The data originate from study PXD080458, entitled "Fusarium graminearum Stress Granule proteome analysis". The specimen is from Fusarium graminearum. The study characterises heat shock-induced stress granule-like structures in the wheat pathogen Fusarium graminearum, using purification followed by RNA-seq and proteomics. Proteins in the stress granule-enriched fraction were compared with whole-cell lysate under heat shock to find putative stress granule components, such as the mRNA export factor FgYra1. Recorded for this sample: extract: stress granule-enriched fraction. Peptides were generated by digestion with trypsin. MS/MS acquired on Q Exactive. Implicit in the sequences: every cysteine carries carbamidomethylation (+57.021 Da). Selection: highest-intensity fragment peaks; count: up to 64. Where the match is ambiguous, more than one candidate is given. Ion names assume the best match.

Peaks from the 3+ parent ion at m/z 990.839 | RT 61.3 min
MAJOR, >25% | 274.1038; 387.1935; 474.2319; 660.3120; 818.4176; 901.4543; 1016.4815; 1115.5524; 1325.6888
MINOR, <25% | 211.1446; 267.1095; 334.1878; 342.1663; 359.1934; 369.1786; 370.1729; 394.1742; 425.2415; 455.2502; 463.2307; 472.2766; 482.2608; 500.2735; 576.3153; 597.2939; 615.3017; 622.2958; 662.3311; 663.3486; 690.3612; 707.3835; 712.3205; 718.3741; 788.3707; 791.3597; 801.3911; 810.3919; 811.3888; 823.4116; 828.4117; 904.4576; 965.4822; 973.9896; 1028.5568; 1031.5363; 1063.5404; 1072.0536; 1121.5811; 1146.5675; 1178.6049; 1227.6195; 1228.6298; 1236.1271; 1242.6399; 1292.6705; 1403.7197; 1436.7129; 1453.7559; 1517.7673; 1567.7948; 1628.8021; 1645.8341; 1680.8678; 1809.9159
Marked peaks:
474.2319 → y4
660.3120 → y5 +W
788.3707 → y6 +Q
901.4543 → y7 +L
1016.4815 → y8 +D
1115.5524 → y9 +V
1228.6298 → y10 +I
1325.6888 → y11 +P
663.3486 → y11^2+
1453.7559 → y12 +Q
1567.7948 → y13 +N
1680.8678 → y14 +L
1809.9159 → y15 +E
973.9896 → y16^2+ +H
1072.0536 → y18^2+ +PV
1121.5811 → y19^2+ +V
1178.6049 → y20^2+ +N
1236.1271 → y21^2+ +D
274.1038 → b3 +TGD
387.1935 → b4 +L
500.2735 → b5 +L
615.3017 → b6 +D
828.4117 → b8 +NV
1403.7197 → b13
1517.7673 → b14 +N
1645.8341 → b15 +Q
823.4116 → b15^2+
1292.6705 → b23^2+
370.1729 → y3-NH3
1436.7129 → y12-NH3
718.3741 → y12-H2O^2+
965.4822 → y16-NH3^2+
1063.5404 → y18-NH3^2+
1227.6195 → y21-NH3^2+
369.1786 → b4-H2O
482.2608 → b5-H2O
597.2939 → b6-H2O
712.3205 → b7-NH3
810.3919 → b8-H2O
811.3888 → b8-NH3
1628.8021 → b15-NH3
359.1934 → a4
472.2766 → a5
211.1446 → int(PI)
267.1095 → int(HE)
334.1878 → int(PVH)
425.2415 → int(PIVD)
463.2307 → int(PVHE)
576.3153 → int(PVHEL)
690.3612 → int(PVHELN)
First choice: TGDLLDNVPVHELNQPIVDLQWSPDR
Posterior probability: 0.99
Mods: none | Formula: C131H204N36O43 | Matched intensity: 87% | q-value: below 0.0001 | Taxon: Gibberella zeae | Precursor neutral mass: 2969.495 Da